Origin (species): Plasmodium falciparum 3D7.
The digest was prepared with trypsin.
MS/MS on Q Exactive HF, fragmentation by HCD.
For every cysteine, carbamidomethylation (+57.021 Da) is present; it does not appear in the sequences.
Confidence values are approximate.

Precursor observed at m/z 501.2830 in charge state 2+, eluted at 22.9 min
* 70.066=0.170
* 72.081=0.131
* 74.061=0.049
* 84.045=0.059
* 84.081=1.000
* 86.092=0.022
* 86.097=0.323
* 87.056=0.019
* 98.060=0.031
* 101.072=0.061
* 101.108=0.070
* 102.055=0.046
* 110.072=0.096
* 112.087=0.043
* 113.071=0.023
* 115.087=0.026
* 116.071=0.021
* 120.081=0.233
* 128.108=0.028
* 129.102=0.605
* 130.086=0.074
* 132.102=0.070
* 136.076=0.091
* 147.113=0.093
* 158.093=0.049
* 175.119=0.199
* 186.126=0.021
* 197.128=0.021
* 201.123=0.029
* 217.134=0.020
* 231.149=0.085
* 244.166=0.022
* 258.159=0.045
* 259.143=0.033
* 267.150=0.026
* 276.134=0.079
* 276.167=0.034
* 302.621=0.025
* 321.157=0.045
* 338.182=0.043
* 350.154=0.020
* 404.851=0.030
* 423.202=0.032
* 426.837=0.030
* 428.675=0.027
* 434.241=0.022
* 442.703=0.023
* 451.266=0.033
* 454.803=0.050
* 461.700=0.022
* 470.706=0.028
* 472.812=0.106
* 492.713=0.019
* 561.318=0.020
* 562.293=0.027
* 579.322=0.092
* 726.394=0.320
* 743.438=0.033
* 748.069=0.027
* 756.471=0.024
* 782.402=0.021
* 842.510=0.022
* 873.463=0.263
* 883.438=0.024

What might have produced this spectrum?
KFFQIYR
Conf.: 99%

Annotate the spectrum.
mz,ion
84.045,imm. Q-NH3
84.081,imm. K-NH3
86.097,imm. L/I
101.072,imm. Q
101.108,a1
112.087,imm. R-NH3
120.081,imm. F
136.076,imm. Y
158.093,y1-NH3
175.119,y1
258.159,b2-H2O
259.143,b2-NH3
267.150,b4-H2O++
276.167,b2
321.157,y2-NH3
338.182,y2
423.202,internal FFQ
434.241,y3-NH3
451.266,y3
562.293,y4-NH3
579.322,y4
726.394,y5
873.463,y6

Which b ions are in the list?
b2.

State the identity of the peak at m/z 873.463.
At m/z 873.463 the ion is y6, which denotes the last 6 residues (FFQIYR), charge 1+.

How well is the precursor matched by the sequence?
That is an error of +2.0 ppm, since the calculated m/z is 501.2820.

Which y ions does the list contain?
y1, y2, y3, y4, y5 and y6.